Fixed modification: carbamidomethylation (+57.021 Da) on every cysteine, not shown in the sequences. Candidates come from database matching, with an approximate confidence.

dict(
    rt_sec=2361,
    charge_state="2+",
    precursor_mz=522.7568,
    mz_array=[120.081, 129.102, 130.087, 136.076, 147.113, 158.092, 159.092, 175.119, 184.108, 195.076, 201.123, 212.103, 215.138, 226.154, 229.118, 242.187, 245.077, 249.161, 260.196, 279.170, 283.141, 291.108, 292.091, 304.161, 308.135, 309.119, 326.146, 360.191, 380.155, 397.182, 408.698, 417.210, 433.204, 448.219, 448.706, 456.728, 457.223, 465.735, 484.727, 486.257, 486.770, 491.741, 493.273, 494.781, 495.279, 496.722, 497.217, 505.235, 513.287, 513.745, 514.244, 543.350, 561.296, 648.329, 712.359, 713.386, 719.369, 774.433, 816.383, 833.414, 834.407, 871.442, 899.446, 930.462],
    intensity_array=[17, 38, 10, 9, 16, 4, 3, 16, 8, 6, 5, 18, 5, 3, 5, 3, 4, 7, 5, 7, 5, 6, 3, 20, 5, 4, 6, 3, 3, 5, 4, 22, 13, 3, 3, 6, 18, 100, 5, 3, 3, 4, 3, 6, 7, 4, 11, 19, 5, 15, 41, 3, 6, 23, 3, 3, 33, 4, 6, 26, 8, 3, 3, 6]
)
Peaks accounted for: y8++ = 465.735; precursor-NH3++ = 514.244; y6 = 719.369; y7 = 833.414; y5 = 648.329; y7++ = 417.210; y2 = 304.161; b2 = 212.103; y8-NH3++ = 457.223; y1 = 175.119; y3 = 433.204; a2 = 184.108; y7-NH3 = 816.383; b2-NH3 = 195.076; y4 = 561.296; y8-H2O++ = 456.728; y8 = 930.462; b3 = 326.146; internal PNA = 283.141; b4 = 397.182; b3-H2O = 308.135; b3-NH3 = 309.119; y1-NH3 = 158.092; y7-NH3++ = 408.698; b4-NH3 = 380.155; y6++ = 360.191
Possible peptides: {"NPNASKEER": 0.99}
Modifications: none; Formula: C41H69N15O17; Error: -0.5 ppm; Explained intensity: 61%; Stretches of unproven order: none

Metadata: Sample details: run type: standard. The technique used to fragment the peptides was HCD. The sample consists of synthetic peptides.